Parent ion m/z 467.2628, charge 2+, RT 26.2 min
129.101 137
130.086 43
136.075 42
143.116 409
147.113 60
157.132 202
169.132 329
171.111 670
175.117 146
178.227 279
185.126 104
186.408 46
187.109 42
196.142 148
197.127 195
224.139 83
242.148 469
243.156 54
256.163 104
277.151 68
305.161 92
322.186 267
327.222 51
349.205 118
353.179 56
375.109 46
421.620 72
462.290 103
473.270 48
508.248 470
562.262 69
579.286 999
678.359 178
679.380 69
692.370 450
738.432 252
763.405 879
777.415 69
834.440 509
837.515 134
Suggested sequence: VAALAGEFR [99%]
Calculated mass: 932.5080 Da
Mass error: +3.3 ppm
Backbone bonds with an ion: 7 of 8
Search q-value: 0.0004
From protein: Uncharacterized protein (I4F81_000496, A0ACC3BIZ8)
Residues: 263-271
Annotation:
143.116  a2
157.132  int. AL-CO
171.111  b2
175.117  y1
185.126  int. AL
224.139  b3-H2O
242.148  b3
256.163  int. AAL
305.161  y2-NH3
322.186  y2
508.248  y4
562.262  y5-NH3
579.286  y5
692.370  y6
763.405  y7
834.440  y8

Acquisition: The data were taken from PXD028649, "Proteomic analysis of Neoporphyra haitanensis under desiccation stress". The sample comes from Pyropia haitanensis. Experimental condition: material: thalli; treatment: desiccation to 5% relative water content. Enzyme used for proteolysis: trypsin. Fragmentation: HCD; instrument: Orbitrap Fusion Lumos.